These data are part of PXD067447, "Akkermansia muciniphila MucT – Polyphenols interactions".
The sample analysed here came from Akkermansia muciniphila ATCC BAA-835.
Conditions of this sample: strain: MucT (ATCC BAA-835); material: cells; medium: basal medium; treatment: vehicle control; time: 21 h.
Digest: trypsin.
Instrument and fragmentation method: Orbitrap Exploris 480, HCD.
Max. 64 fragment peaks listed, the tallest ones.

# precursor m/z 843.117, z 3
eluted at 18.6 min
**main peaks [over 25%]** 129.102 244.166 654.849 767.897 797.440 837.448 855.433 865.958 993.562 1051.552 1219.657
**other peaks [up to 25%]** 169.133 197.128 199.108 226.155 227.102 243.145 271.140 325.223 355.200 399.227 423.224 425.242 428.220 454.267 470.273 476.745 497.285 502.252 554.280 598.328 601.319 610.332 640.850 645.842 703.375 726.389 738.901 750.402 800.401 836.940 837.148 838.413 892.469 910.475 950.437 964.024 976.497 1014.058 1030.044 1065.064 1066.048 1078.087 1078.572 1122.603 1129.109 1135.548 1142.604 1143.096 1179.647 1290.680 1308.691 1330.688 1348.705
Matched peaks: 244.166 [y2 +PK]; 502.252 [y4 +EE]; 601.319 [y5 +V]; 797.440 [y7 +PV]; 993.562 [y9 +PV]; 497.285 [y9++]; 1122.603 [y10 +E]; 1219.657 [y11 +P]; 610.332 [y11++]; 1348.705 [y12 +E]; 738.901 [y13++ +K]; 1065.064 [y19++]; 1129.109 [y20++ +K]; 271.140 [b4]; 470.273 [b6 +KA]; 598.328 [b7 +Q]; 726.389 [b8 +Q]; 855.433 [b9 +E]; 428.220 [b9++]; 476.745 [b10++ +P]; 1051.552 [b11 +V]; 1179.647 [b12 +K]; 1308.691 [b13 +E]; 654.849 [b13++]; 703.375 [b14++ +P]; 767.897 [b15++ +E]; 865.958 [b17++ +PV]; 964.024 [b19++ +PV]; 1142.604 [b22++ +VEE]; 129.102 [y1-H2O]; 226.155 [y2-H2O]; 355.200 [y3-H2O]; 1330.688 [y12-H2O]; 838.413 [b9-NH3]; 1290.680 [b13-H2O]; 645.842 [b13-H2O++]; 243.145 [a4]; 837.448 [precursor-NH3+++]; 169.133 [internal-PV-CO]; 197.128 [internal-PV]; 199.108 [internal-EP-CO]; 227.102 [internal-EP]; 325.223 [internal-PVK]; 423.224 [internal-PEPV]; 425.242 [internal-PVVE]; 454.267 [internal-EPVK]; 554.280 [internal-PVVEE]
Putative peptide: GGGVKAQQEPVKEPEPVPVVEEPK
Probability correct: 0.99
Close rivals: none
Elemental formula: C112H183N29O37
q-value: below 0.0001
Protein match: Translation initiation factor IF-2 (infB, B2UQQ3)
Protein positions: 155-178
Organism: Akkermansia muciniphila